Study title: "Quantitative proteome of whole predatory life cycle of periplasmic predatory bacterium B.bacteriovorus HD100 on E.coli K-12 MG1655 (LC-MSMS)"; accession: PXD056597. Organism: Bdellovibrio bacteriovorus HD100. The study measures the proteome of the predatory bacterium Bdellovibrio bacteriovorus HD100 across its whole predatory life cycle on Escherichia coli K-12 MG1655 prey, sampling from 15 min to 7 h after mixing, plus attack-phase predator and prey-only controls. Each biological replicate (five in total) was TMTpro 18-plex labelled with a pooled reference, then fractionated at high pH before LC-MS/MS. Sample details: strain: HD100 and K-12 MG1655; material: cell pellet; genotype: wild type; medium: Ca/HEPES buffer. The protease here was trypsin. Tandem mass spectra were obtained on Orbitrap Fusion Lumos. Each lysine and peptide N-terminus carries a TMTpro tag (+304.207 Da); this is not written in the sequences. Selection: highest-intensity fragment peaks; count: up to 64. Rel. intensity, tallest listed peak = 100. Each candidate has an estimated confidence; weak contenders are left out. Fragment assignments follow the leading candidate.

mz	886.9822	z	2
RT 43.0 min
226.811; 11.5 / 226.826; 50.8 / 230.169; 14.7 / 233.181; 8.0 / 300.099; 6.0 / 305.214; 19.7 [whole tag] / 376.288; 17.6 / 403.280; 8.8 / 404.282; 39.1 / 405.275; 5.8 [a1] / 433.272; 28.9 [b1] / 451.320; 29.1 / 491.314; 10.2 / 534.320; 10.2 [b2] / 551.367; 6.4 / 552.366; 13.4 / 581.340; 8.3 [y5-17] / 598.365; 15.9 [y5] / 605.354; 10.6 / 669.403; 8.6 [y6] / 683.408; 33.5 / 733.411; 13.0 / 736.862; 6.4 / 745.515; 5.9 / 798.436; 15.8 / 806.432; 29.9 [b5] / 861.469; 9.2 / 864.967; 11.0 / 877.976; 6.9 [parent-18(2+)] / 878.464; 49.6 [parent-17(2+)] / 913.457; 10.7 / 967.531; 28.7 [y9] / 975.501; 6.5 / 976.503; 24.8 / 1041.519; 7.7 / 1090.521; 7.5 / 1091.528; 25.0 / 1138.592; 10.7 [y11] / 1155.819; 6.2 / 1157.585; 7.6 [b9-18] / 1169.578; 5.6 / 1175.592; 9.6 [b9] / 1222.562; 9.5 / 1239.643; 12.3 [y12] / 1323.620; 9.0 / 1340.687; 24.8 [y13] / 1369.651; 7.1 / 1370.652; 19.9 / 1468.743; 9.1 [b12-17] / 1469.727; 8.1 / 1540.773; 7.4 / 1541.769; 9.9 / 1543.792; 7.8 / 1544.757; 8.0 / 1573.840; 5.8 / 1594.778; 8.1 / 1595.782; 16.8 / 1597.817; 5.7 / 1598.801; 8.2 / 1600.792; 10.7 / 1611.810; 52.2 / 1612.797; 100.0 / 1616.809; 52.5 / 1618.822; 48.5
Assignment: QTTGNPNSAPVNLR
Reliability: 0.90
PTMs: only the fixed ones
Calculated monoisotopic mass: 1771.9501 Da
Explained intensity: 26%
Backbone bonds with an ion: 6 of 13
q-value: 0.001
Order not shown by the fragments: G4-N5, P6-S8, P10-R14